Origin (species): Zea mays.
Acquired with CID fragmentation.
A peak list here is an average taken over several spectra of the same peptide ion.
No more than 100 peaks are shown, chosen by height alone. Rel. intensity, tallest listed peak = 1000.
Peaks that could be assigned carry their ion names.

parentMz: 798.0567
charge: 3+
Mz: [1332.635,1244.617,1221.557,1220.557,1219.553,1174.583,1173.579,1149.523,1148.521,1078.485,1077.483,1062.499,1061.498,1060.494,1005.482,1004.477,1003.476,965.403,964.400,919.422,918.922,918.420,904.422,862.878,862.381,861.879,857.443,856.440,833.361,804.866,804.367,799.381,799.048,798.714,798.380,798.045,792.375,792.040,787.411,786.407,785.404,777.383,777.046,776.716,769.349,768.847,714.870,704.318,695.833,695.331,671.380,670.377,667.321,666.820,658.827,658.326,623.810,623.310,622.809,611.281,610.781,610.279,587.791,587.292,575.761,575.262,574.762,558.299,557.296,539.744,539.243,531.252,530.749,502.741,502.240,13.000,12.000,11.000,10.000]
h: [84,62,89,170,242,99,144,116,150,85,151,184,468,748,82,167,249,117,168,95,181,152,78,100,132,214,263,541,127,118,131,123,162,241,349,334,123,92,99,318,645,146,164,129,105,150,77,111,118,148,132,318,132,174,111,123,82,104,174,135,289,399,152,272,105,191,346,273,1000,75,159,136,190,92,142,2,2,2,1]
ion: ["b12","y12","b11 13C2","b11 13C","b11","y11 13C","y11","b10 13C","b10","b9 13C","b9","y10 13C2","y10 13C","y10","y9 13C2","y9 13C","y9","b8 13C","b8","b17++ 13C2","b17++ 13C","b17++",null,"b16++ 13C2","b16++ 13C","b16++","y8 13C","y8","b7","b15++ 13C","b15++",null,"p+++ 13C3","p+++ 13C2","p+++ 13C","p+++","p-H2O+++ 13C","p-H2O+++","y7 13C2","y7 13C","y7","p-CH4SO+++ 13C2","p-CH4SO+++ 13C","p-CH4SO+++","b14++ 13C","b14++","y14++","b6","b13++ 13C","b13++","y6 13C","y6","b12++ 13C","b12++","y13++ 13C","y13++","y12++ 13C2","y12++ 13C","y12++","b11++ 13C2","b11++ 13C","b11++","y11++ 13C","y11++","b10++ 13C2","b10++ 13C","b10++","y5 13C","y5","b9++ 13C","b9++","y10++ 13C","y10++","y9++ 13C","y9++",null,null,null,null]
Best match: VDKETMEMLAALGM[+15.9949]ADLPGVER 0.99
Molecular formula: C100H170N26O35S3; Explained intensity: 99%; Bond coverage: 12 of 21; Stretches of unproven order: V1-M6, P18-R22